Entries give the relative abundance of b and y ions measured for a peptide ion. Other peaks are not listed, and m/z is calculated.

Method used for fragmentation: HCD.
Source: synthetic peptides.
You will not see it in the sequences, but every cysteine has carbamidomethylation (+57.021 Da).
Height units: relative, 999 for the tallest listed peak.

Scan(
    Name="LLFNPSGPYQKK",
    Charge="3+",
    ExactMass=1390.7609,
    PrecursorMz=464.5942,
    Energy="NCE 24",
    Mz=[147.113, 227.175, 275.208, 332.195, 360.706, 374.244, 403.266, 404.222, 452.748, 488.287, 509.769, 583.304, 585.340, 639.846, 663.382, 720.404, 729.393, 807.436, 904.489, 1018.532],
    rel_int=[13, 181, 7, 19, 13, 11, 4, 7, 359, 19, 147, 999, 5, 354, 25, 57, 3, 22, 180, 12],
    assignment=["y1", "b2", "y2", "y5++", "y6++", "b3", "y3", "y7++", "y8++", "b4", "y9++", "y10++", "b5", "y11++", "y5", "y6", "b7", "y7", "y8", "y9"]
)

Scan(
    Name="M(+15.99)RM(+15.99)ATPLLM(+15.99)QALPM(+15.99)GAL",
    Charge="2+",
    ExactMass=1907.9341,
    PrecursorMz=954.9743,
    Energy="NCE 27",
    Mz=[132.102, 407.196, 504.249, 522.216, 547.264, 611.293, 617.333, 623.264, 646.812, 703.354, 816.428, 833.401, 889.427, 946.485, 1093.520, 1221.579, 1286.685, 1292.616, 1387.732, 1405.700],
    rel_int=[17, 20, 999, 28, 39, 41, 71, 140, 129, 28, 26, 57, 45, 95, 38, 35, 25, 77, 28, 391],
    assignment=["y1", "y4", "y5", "b4", "b9++", "b10++", "y6", "b5", "b11++", "b12++", "y8", "b7", "b16++", "b8", "b9", "b10", "y12", "b11", "y13", "b12"]
)

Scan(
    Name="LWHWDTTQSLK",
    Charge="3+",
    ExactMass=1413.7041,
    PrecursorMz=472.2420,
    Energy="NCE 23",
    Mz=[147.113, 238.147, 260.197, 288.671, 300.171, 312.158, 339.195, 347.229, 369.672, 420.195, 437.230, 470.719, 475.287, 489.748, 534.749, 558.278, 576.335, 578.265, 623.309, 634.807, 651.317, 677.383, 738.336, 792.410, 839.383, 940.431, 978.489, 1115.548, 1155.522],
    rel_int=[80, 14, 29, 59, 239, 20, 31, 106, 169, 44, 97, 30, 237, 34, 21, 236, 224, 12, 14, 6, 999, 147, 58, 80, 71, 18, 147, 5, 12],
    assignment=["y1", "y4++", "y2", "y5++", "b2", "b4++", "y6++", "y3", "b5++", "b6++", "b3", "b7++", "y4", "y8++", "b8++", "y9++", "y5", "b9++", "b4", "b10++", "y10++", "y6", "b5", "y7", "b6", "b7", "y8", "y9", "b9"]
)